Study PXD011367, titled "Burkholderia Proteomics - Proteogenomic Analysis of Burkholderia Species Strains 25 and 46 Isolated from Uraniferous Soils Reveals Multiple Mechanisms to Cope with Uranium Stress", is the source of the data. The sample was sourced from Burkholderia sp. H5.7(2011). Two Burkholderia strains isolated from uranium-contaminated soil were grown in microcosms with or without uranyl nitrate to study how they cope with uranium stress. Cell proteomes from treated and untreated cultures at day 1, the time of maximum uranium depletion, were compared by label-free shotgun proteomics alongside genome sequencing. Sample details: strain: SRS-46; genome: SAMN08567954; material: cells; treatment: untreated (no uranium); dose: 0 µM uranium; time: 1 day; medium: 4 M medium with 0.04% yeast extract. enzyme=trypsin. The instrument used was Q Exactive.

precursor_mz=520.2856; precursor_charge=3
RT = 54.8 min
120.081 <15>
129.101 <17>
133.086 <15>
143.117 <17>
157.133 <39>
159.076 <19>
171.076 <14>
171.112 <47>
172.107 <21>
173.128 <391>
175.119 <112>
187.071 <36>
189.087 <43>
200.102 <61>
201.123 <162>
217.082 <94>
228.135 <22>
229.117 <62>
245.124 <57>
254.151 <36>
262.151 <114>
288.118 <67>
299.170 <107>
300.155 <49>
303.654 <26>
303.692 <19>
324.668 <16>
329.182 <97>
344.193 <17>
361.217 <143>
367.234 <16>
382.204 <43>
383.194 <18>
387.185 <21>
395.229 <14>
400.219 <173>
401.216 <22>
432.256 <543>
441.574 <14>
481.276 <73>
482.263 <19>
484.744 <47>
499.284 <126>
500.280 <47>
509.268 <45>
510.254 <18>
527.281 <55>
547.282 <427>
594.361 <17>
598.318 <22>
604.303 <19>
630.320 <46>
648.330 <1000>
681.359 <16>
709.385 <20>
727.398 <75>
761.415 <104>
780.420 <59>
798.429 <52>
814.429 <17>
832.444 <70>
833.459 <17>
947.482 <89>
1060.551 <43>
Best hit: TVQAVLDAITDAVSR
Match probability: 99%
Modifications: none
Elemental formula: C66H115N19O24
Share of listed intensity explained: 90%
Cleavages seen: 13 of 14
Precursor neutral mass: 1557.835 Da
Ions assigned:
m/z 648.330: y(6)
m/z 432.256: y(4)
m/z 547.282: y(5)
m/z 173.128: a(2)
m/z 400.219: b(4)
m/z 201.123: b(2)
m/z 361.217: y(3)
m/z 499.284: b(5)
m/z 262.151: y(2)
m/z 175.119: y(1)
m/z 299.170: internal-VQA
m/z 761.415: y(7)
m/z 329.182: b(3)
m/z 217.082: internal-TD
m/z 947.482: y(9)
m/z 727.398: b(7)
m/z 481.276: b(5)-H2O
m/z 832.444: y(8)
m/z 288.118: internal-TDA
m/z 229.117: internal-LD
m/z 200.102: internal-QA
m/z 780.420: b(8)-H2O
m/z 245.124: y(2)-NH3
m/z 798.429: b(8)
m/z 300.155: internal-LDA
m/z 171.112: internal-AV
m/z 630.320: y(6)-H2O
m/z 1060.551: y(10)
m/z 189.087: internal-TD-CO
m/z 382.204: b(4)-H2O
m/z 187.071: internal-DA
m/z 228.135: internal-VQ
m/z 387.185: internal-TDAV
m/z 172.107: y(3)-H2O++
m/z 709.385: b(7)-H2O
m/z 159.076: internal-DA-CO
m/z 482.263: b(5)-NH3
m/z 383.194: b(4)-NH3
m/z 814.429: y(8)-H2O
m/z 344.193: y(3)-NH3
m/z 594.361: b(6)-H2O
m/z 143.117: internal-AV-CO
m/z 324.668: y(6)++